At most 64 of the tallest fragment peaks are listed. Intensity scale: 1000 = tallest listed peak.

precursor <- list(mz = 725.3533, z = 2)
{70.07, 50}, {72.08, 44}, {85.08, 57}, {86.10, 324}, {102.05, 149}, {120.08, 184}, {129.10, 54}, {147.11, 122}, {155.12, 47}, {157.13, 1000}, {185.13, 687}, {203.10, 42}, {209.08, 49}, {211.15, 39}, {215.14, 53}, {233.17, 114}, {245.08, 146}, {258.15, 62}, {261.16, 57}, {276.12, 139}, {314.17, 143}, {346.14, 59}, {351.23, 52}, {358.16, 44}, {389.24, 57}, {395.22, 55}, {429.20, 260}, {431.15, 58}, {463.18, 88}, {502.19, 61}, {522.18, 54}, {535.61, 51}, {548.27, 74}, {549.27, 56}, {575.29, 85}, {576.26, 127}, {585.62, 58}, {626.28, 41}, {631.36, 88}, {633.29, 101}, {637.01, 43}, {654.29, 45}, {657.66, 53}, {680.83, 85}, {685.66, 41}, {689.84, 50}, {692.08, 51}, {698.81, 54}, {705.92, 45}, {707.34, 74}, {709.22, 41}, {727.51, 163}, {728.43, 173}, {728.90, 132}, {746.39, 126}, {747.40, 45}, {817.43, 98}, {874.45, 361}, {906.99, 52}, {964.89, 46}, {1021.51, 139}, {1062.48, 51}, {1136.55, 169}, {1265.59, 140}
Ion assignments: immonium L/I (86.10), immonium E (102.05), immonium F (120.08), y1-H2O (129.10), y1 (147.11), a2 (157.13), b2 (185.13), internal ED (245.08), y2-H2O (258.15), b3 (314.17), internal LED (358.16), y3 (389.24), b4 (429.20), a5 (548.27), b5 (576.26), y5 (631.36), b6 (633.29), y12-H2O++ (680.83), y12++ (689.84), y6 (746.39), y7 (817.43), y8 (874.45), y9 (1021.51), y10 (1136.55), y11 (1265.59)
Top hit: ALEDFGADELLEK (99%)
Modifications: none
Monoisotopic mass: 1448.7035 Da
Cleavages seen: 10 of 12
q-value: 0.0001
Protein match: DUF726 domain-containing protein (HU747_04755, A0ABR6V3A6)
Precursor neutral mass: 1448.692 Da

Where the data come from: The sample was sourced from Pseudomonas taiwanensis. The study tests whether the three respiratory-chain NADH dehydrogenases of the obligate aerobe Pseudomonas taiwanensis are essential, and how knocking out their genes affects physiology and metabolism. Proteomes of wild type and knockout strains were sampled at early, mid and late exponential growth. Experimental condition: strain: VLB120; material: cells. The enzyme used for digestion was trypsin. Instrument | 6550 iFunnel Q-TOF LC/MS.